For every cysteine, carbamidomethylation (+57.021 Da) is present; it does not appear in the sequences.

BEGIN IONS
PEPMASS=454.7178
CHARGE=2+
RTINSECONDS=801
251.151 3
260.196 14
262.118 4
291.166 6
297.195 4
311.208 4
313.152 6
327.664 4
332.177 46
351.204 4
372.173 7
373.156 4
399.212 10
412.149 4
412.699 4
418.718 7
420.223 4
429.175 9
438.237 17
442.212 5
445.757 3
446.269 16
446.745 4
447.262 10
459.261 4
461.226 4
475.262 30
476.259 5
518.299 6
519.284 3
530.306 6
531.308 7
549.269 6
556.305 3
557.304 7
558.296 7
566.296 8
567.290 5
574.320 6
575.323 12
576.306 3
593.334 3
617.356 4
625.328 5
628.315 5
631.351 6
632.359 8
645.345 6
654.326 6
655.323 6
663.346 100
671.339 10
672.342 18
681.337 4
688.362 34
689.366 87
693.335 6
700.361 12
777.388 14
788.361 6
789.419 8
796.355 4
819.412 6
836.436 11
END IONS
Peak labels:
- 351.204: y3
- 438.237: y4
- 566.296: y5
- 663.346: y6
- 332.177: y6 2+
- 777.388: y7
- 420.223: y4-H2O
- 549.269: y5-NH3
- 645.345: y6-H2O
- 313.152: int(PQS)
Possible sequences:
- MNPQSFGK [0.99]
Error: -1.3 ppm; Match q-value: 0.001; Protein: Serine/threonine protein kinase (MXAN_2586, Q1D968); Protein positions: 1-8; Organism: Myxococcus xanthus; Order not shown by the fragments: F6-K8

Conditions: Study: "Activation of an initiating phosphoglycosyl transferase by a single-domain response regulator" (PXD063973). The material is from Myxococcus xanthus DK 1622. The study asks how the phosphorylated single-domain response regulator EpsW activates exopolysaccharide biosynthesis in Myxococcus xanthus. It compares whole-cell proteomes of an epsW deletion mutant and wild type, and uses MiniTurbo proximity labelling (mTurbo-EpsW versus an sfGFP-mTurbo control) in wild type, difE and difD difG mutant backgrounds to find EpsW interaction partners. The sample: strain: DK1622 background; material: cells. Proteolysis: trypsin. Run on Orbitrap Exploris 480, fragmented with HCD.